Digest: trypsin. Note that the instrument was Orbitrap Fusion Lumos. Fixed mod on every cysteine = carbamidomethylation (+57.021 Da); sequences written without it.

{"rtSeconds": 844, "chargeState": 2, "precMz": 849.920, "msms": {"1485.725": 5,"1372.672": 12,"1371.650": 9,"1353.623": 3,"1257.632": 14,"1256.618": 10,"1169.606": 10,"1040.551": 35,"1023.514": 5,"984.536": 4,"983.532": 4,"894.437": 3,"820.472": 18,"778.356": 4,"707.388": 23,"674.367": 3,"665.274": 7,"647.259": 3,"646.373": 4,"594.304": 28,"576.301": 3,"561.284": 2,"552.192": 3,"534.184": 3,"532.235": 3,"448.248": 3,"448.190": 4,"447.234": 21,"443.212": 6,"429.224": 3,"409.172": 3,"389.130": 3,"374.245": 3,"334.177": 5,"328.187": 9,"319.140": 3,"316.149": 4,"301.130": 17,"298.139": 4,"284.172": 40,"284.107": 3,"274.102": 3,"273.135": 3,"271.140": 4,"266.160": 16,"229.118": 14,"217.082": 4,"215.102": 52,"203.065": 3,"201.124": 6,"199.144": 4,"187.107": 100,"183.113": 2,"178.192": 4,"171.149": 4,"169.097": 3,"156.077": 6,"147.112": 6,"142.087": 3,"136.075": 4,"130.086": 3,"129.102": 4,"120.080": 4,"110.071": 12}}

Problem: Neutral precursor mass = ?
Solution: First m/z − 1.00728, then × 2: 1697.825 Da.

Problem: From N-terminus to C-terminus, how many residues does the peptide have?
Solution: The peptide has 14 residues.

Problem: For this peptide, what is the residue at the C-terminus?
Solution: Lysine, written K.

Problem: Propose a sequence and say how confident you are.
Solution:
* DVLDSEGYLLFYHK (confidence 99%)

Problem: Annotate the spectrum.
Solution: imm. H (110.071) | imm. F (120.080) | y1-H2O (129.102) | y1-NH3 (130.086) | imm. Y (136.075) | y1 (147.112) | a2 (187.107) | LD-CO internal (201.124) | DS internal (203.065) | b2 (215.102) | SE internal (217.082) | LD internal (229.118) | y2-H2O (266.160) | YH-CO internal (273.135) | SEG internal (274.102) | y2 (284.172) | LDS-H2O internal (298.139) | YH internal (301.130) | LDS internal (316.149) | b3 (328.187) | GYL internal (334.177) | LLF internal (374.245) | DSEG internal (389.130) | y3-H2O (429.224) | b4 (443.212) | y3 (447.234) | LFYH internal (561.284) | y9-H2O 2+ (576.301) | y4 (594.304) | y5 (707.388) | y6 (820.472) | y7 (983.532) | y7 13C (984.536) | y8-NH3 (1023.514) | y8 (1040.551) | y9 (1169.606) | y10 (1256.618) | y11 (1371.650)